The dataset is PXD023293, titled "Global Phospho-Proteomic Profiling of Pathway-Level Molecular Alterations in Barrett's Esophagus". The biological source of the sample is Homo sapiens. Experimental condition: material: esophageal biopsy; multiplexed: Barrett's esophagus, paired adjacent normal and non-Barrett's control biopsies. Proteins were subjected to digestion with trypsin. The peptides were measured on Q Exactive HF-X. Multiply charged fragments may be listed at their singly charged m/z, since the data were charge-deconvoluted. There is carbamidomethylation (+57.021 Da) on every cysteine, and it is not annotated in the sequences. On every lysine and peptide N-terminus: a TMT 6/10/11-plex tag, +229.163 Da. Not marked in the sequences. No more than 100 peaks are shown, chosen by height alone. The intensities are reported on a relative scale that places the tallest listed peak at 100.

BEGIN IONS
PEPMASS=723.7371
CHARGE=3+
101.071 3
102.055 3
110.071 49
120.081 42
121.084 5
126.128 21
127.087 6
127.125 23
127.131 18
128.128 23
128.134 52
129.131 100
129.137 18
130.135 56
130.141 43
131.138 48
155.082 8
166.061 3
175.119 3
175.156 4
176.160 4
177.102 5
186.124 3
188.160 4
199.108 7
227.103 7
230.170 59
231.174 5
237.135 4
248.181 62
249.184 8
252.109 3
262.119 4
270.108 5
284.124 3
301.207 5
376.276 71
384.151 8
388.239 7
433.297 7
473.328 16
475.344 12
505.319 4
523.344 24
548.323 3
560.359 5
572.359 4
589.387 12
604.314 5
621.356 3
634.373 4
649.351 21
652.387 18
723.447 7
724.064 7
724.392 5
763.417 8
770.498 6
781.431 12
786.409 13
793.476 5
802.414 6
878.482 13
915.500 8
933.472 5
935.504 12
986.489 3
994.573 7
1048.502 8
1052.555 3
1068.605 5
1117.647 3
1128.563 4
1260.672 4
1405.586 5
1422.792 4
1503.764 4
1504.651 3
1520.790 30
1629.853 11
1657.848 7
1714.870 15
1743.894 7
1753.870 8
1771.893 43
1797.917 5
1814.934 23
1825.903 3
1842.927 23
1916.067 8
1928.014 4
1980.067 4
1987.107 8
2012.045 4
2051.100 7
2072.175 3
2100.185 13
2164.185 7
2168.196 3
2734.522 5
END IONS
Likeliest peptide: SESAPTLHPYSPLSPK
P(correct): 0.99
Monoisotopic mass: 2168.1883 Da
Mass error: +0.5 ppm
Explained intensity: 48%
Order not fixed by the main ion series: S1-A4, P5-T6, P9-S11, P12-L13
Identified fragments: [(129.131, "reporter"), (376.276, "y1"), (230.170, "whole tag"), (130.135, "reporter"), (128.134, "reporter"), (110.071, "imm. H"), (131.138, "reporter"), (130.141, "reporter"), (127.125, "reporter"), (128.128, "reporter"), (126.128, "reporter"), (129.137, "reporter"), (127.131, "reporter"), (473.328, "y2"), (915.500, "b7"), (802.414, "b6"), (770.498, "y5"), (560.359, "y3"), (604.314, "b4"), (231.174, "whole tag isotope"), (1052.555, "b8"), (102.055, "imm. E"), (1117.647, "y8")]